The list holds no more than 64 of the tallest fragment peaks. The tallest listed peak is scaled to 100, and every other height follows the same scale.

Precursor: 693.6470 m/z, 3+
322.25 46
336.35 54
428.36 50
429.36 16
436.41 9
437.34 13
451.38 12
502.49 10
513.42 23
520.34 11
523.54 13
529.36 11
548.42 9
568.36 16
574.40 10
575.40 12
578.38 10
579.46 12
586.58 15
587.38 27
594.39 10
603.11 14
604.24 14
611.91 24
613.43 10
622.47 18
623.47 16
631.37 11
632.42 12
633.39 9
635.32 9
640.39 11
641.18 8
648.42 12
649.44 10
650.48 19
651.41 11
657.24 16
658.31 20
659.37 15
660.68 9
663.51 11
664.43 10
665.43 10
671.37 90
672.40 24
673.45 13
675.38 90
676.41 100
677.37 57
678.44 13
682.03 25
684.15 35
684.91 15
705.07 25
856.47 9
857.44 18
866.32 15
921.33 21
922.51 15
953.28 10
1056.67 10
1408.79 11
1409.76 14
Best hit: QQHEGAQGALDSGEPPQC(+71.04)R
ID confidence: 85%
Other possibilities: other, 15%
Modified residues: propionamide on C18
Theoretical neutral mass: 2077.9236 Da
Precursor error: -2.1 ppm
Matched intensity: 26%
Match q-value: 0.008
Protein's organism: Homo sapiens
Stretches of unproven order: Q1-G8, A9-D11, P16-Q17
Fragment matches: 671.37 [y5] | 336.35 [y5²⁺] | 705.07 [b14²⁺] | 611.91 [b12²⁺] | 672.40 [y5 M+1] | 622.47 [y11²⁺] | 857.44 [y7] | 568.36 [b11²⁺] | 866.32 [b17²⁺] | 1408.79 [b14] | 640.39 [b13²⁺] | 631.37 [b13-H2O²⁺] | 953.28 [b18²⁺] | 574.40 [y4]

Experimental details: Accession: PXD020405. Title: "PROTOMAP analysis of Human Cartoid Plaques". The analysed material came from Homo sapiens. Cleavage enzyme: trypsin. Fragmented using CID. Fragment m/z values are accurate only to about 0.5.